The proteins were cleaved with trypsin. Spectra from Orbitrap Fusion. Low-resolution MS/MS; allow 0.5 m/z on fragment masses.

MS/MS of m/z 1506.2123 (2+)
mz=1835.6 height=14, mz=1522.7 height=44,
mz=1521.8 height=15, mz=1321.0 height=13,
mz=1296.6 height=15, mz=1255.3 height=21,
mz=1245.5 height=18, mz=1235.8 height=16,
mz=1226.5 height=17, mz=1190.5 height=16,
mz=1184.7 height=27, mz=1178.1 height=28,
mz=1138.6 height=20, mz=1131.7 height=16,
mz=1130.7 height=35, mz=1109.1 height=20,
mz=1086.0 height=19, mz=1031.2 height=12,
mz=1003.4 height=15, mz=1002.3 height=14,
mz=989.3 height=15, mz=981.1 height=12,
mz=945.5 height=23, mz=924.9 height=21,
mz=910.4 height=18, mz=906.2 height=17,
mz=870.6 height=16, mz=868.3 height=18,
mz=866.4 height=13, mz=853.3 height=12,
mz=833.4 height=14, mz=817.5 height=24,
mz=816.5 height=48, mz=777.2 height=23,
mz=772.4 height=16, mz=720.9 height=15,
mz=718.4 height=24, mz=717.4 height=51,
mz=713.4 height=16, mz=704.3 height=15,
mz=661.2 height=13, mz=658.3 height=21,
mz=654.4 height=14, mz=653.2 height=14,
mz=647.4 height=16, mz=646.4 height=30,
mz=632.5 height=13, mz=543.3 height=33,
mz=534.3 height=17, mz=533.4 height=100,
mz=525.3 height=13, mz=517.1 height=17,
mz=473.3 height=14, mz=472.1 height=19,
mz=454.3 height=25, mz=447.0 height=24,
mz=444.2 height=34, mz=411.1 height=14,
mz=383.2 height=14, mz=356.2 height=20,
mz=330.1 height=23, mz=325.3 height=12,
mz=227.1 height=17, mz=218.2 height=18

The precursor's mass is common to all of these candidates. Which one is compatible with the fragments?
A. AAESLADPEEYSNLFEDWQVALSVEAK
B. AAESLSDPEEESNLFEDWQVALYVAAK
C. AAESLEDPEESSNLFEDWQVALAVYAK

It's A: AAESLADPEEYSNLFEDWQVALSVEAK. How many b and y ions does each candidate match? 12 for A, 3 for B and 3 for C.

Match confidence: very strong, 99%
Assigned peaks:
218.2 → y2
444.2 → a5
454.3 → b5-H2O
472.1 → b5
525.3 → b6-H2O
533.4 → y5
534.3 → y5 iso1
543.3 → b6
646.4 → y6
647.4 → y6 iso1
658.3 → b7
717.4 → y7
718.4 → y7 iso1
816.5 → y8
817.5 → y8 iso1
866.4 → b9-H2O
1130.7 → y10
1131.7 → y10 iso1
1245.5 → b12-H2O
1521.8 → y13